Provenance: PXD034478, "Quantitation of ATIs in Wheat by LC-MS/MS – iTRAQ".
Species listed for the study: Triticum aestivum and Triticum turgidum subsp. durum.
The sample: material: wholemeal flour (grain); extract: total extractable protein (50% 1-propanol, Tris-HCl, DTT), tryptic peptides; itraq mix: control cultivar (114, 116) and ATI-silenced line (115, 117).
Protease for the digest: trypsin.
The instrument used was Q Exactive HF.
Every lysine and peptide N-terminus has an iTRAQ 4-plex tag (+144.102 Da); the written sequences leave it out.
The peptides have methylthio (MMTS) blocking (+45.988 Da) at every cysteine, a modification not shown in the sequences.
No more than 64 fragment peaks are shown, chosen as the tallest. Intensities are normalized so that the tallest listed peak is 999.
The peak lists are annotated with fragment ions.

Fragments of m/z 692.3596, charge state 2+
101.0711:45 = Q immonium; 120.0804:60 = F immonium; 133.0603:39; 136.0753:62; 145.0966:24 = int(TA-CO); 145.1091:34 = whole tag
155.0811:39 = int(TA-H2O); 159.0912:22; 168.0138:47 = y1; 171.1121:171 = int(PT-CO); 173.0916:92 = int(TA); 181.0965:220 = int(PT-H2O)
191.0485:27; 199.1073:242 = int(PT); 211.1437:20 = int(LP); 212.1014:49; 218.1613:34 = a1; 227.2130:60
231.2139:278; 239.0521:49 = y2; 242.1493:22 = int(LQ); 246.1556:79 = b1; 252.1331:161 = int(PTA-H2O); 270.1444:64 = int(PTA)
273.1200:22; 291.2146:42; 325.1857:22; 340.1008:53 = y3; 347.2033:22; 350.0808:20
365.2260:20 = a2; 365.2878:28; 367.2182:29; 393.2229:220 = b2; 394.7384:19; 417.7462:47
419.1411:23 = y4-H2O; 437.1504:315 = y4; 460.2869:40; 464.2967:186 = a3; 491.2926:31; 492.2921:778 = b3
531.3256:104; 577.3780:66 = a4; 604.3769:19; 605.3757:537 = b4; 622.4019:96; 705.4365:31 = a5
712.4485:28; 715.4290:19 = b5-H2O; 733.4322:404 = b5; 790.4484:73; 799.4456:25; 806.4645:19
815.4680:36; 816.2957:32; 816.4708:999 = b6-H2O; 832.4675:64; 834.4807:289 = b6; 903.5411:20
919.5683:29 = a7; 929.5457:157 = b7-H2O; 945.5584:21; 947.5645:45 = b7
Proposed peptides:
- TFVLQTLPTAC: 0.99
Mods: only the fixed ones
Chemical formula: C59[13C]3H102N13[15N]O17S2
Theoretical neutral mass: 1382.7060 Da
Mass error: -1.0 ppm
Matched intensity: 80%
Bonds covered: 10 of 10
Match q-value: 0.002
Precursor neutral mass: 1382.705 Da